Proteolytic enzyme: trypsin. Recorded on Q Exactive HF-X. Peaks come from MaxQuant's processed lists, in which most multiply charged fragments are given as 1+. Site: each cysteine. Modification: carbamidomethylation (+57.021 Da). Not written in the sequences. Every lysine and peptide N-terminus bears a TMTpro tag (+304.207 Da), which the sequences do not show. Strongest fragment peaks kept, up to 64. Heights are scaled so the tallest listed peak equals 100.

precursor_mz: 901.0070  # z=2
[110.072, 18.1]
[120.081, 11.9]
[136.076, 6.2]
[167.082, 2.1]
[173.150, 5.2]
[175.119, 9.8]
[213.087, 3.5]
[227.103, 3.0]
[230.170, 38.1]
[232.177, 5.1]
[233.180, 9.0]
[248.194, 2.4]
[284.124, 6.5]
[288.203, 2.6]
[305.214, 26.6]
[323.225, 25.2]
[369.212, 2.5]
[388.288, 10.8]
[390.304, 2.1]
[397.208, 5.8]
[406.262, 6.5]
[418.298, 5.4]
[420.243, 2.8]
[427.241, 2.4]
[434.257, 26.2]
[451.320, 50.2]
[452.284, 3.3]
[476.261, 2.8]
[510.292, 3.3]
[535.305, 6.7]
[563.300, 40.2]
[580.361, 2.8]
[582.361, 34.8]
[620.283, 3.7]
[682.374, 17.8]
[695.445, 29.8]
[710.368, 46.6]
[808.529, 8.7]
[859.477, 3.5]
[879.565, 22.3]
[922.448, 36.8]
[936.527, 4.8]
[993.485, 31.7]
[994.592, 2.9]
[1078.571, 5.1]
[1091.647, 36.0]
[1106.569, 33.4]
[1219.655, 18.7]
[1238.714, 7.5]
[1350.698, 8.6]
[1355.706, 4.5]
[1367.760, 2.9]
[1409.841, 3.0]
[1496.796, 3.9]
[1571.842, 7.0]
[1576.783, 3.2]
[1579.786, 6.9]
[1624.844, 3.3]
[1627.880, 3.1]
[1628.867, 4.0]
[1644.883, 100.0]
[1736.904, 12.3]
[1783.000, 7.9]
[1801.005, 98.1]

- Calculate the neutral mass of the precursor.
  Mass (neutral) 1799.999 Da, computed as (m/z − 1.00728) × 2.

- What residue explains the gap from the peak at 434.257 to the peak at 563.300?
  Observed 129.043, residue mass 129.043, matched to glutamate (E).

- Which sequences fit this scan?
  * EEFPDAIIMK [almost certain, 99%]

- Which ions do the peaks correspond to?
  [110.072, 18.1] ?
[120.081, 11.9] F immonium
[136.076, 6.2] ?
[167.082, 2.1] ?
[173.150, 5.2] ?
[175.119, 9.8] ?
[213.087, 3.5] int PD
[227.103, 3.0] ?
[230.170, 38.1] ?
[232.177, 5.1] ?
[233.180, 9.0] ?
[248.194, 2.4] ?
[284.124, 6.5] int PDA
[288.203, 2.6] ?
[305.214, 26.6] intact tag
[323.225, 25.2] ?
[369.212, 2.5] ?
[388.288, 10.8] ?
[390.304, 2.1] ?
[397.208, 5.8] int PDAI
[406.262, 6.5] a1
[418.298, 5.4] ?
[420.243, 2.8] ?
[427.241, 2.4] ?
[434.257, 26.2] b1
[451.320, 50.2] y1
[452.284, 3.3] ?
[476.261, 2.8] ?
[510.292, 3.3] int PDAII
[535.305, 6.7] a2
[563.300, 40.2] b2
[580.361, 2.8] ?
[582.361, 34.8] y2
[620.283, 3.7] ?
[682.374, 17.8] a3
[695.445, 29.8] y3
[710.368, 46.6] b3
[808.529, 8.7] y4
[859.477, 3.5] ?
[879.565, 22.3] y5
[922.448, 36.8] b5
[936.527, 4.8] ?
[993.485, 31.7] b6
[994.592, 2.9] y6
[1078.571, 5.1] a7
[1091.647, 36.0] y7
[1106.569, 33.4] b7
[1219.655, 18.7] b8
[1238.714, 7.5] y8
[1350.698, 8.6] b9
[1355.706, 4.5] ?
[1367.760, 2.9] y9
[1409.841, 3.0] ?
[1496.796, 3.9] ?
[1571.842, 7.0] ?
[1576.783, 3.2] ?
[1579.786, 6.9] ?
[1624.844, 3.3] ?
[1627.880, 3.1] ?
[1628.867, 4.0] ?
[1644.883, 100.0] ?
[1736.904, 12.3] ?
[1783.000, 7.9] ?
[1801.005, 98.1] precursor

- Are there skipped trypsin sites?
  No missed sites.

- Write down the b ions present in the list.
  b1, b2, b3, b5, b6, b7, b8 and b9.

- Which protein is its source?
  NADH dehydrogenase [ubiquinone] 1 alpha subcomplex subunit 9, mitochondrial (NDUFA9, A0A9F5J0N8), residues 191 to 200.

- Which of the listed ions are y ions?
  y1, y2, y3, y4, y5, y6, y7, y8 and y9.